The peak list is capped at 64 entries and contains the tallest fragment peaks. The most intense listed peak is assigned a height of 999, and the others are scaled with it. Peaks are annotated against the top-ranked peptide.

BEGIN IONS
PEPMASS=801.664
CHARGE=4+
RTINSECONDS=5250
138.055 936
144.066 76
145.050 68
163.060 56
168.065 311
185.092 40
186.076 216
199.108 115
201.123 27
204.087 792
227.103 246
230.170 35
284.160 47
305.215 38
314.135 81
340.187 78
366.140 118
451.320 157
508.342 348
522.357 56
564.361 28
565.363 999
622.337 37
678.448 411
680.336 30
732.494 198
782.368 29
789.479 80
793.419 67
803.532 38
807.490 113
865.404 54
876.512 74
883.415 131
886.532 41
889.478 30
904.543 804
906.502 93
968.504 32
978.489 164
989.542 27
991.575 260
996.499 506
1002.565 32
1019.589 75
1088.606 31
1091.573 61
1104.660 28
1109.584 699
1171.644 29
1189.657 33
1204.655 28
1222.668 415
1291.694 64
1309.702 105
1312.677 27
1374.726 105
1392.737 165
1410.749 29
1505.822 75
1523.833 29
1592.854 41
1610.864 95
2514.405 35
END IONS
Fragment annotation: no assignments
Putative peptide: unassigned
Observed mass: 3202.627 Da

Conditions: Sample from Rattus norvegicus. Digest: trypsin. Recorded on Q Exactive HF.